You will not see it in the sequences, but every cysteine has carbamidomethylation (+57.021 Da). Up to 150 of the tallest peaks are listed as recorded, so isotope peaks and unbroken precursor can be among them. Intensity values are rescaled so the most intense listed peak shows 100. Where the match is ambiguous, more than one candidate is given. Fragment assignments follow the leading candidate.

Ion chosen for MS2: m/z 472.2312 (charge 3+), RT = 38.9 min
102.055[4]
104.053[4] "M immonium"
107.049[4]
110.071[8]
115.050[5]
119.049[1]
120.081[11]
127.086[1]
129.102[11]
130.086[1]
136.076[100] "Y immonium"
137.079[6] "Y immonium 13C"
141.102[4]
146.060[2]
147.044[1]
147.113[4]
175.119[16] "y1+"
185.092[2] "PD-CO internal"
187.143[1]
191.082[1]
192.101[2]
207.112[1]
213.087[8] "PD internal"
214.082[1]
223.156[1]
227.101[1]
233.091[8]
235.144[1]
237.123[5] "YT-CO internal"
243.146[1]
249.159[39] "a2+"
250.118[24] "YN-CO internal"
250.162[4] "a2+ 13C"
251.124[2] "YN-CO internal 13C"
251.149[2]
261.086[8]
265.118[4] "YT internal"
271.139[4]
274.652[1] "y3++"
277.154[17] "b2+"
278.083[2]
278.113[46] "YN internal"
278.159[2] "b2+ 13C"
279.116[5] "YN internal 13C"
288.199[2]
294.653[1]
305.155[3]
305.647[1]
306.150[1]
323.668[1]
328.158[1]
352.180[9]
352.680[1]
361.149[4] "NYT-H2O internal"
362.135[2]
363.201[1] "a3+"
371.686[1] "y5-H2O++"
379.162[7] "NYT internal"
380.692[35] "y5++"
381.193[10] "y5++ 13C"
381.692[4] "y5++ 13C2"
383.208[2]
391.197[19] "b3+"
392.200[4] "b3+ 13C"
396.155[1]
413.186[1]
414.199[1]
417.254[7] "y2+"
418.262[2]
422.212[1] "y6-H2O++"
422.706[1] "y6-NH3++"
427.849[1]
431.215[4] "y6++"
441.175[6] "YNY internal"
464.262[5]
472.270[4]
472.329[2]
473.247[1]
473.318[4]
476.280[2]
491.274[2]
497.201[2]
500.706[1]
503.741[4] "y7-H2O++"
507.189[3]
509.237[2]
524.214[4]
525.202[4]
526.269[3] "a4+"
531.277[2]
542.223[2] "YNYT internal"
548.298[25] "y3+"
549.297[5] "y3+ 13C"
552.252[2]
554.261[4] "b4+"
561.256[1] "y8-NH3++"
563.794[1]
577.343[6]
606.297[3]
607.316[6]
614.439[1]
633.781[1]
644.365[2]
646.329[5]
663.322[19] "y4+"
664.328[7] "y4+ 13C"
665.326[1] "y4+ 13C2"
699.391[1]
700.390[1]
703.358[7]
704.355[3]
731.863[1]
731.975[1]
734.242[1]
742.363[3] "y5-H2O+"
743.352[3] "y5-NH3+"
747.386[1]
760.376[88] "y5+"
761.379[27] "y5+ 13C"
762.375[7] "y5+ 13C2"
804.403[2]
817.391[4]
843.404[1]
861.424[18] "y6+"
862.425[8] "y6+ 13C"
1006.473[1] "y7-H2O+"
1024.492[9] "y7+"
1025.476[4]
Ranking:
  IYNYTPDMK[GG]R - 0.99
PTMs: a diglycine remnant of ubiquitin on K9; Mass error: +0.5 ppm; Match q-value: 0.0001; Protein match: Macrophage metalloelastase (Mmp12, P34960); Location: 122-131; Observed mass: 1413.672 Da; Residues the ladder does not order: I1-Y2

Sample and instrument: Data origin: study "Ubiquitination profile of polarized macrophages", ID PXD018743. Biological source: Mus musculus. Urea lysis, DTT reduction, iodoacetamide alkylation, trypsin digestion, C18 desalting, K-ε-GG antibody enrichment (PTMScan); nanoLC on 30 cm C18 column, Q Exactive Plus data-dependent top 10, positive mode. Conditions of this sample: material: macrophages; treatment: interleukin-4; extract: K-ε-GG ubiquitin remnant peptide enrichment. The digest was prepared with trypsin. Fragmented by HCD.